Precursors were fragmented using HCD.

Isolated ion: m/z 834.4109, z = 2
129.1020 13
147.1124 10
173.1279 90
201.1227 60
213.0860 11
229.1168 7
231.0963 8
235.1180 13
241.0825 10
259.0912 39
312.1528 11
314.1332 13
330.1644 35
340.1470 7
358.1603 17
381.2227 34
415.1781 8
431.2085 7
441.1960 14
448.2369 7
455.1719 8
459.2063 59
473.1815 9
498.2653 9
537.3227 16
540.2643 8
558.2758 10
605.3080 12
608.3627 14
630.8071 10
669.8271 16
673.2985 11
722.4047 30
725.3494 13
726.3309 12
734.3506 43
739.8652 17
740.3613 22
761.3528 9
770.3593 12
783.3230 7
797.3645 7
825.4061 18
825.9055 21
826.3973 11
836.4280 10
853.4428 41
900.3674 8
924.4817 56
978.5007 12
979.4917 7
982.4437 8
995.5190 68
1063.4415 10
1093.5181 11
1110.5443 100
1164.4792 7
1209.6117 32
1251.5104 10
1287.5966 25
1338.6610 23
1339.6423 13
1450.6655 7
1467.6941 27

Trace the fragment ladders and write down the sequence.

Precursor neutral mass is 1666.807 Da (m/z 834.4109, charge state 2+).

y-ion series, C-terminus onward, starting at 19.018 (water plus a proton):
y1 147.1124: +128.0946 = K
y3 381.2227: +234.1103 = a gap consistent with A + Y, or F + S, or H + P
y4 537.3227: +156.1000 = R
y5 608.3627: +71.0400 = A
y6 722.4047: +114.0420 = N
y7 853.4428: +131.0381 = M
y8 924.4817: +71.0389 = A
y9 995.5190: +71.0373 = A
y10 1110.5443: +115.0253 = D
y11 1209.6117: +99.0674 = V
y12 1338.6610: +129.0493 = E
y13 1467.6941: +129.0331 = E
MH+ minus the last y ion: 200.12 = a gap consistent with L/I + S, or T + V

From a start of one proton (1.007), the b ions read from the N-terminal end:
b2 201.1227: +200.1154 = a gap consistent with L/I + S, or T + V
b3 330.1644: +129.0417 = E
b4 459.2063: +129.0419 = E
b5 558.2758: +99.0695 = V
b6 673.2985: +115.0227 = D
b? 1287.5966: +614.2981 = residues left unassigned
The gap from the last b ion to the whole peptide (MH+, less water) is 362.21, which corresponds to residues left unassigned

Putting the steps together: [gap 200.1154]EEVDAAMNAR[gap 234.1103]K. This is not a full sequence.

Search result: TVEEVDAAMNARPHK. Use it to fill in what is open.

200.1154: TV, 200.116 by calculation
234.1103: PH, 234.112 by calculation
Total: 1666.810 Da calculated, 1666.807 Da from the precursor.

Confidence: 0.99
Peak assignments:
y(1)	147.1124
y(3)	381.2227
y(4)	537.3227
y(5)	608.3627
y(6)	722.4047
y(7)	853.4428
y(8)	924.4817
y(9)	995.5190
y(9)^2	498.2653
y(10)	1110.5443
y(11)	1209.6117
y(11)^2	605.3080
y(12)	1338.6610
y(12)^2	669.8271
y(13)	1467.6941
y(13)^2	734.3506
b(2)	201.1227
b(3)	330.1644
b(4)	459.2063
b(5)	558.2758
b(6)	673.2985
b(12)	1287.5966
b(14)^2	761.3528
y(1)-H2O	129.1020
y(9)-NH3	978.5007
y(10)-NH3	1093.5181
y(13)-NH3	1450.6655
y(13)-H2O^2	725.3494
b(3)-H2O	312.1528
b(4)-H2O	441.1960
b(5)-H2O	540.2643
b(7)-H2O	726.3309
b(8)-H2O	797.3645
a(2)	173.1279
precursor-H2O^2	825.4061
int. VE	229.1168
int. EE-CO	231.0963
int. PH	235.1180
int. EE-H2O	241.0825
int. EE	259.0912
int. VEE-H2O	340.1470
int. VEE	358.1603
int. EVDA	415.1781
precursor-H2O^2 isotope	825.9055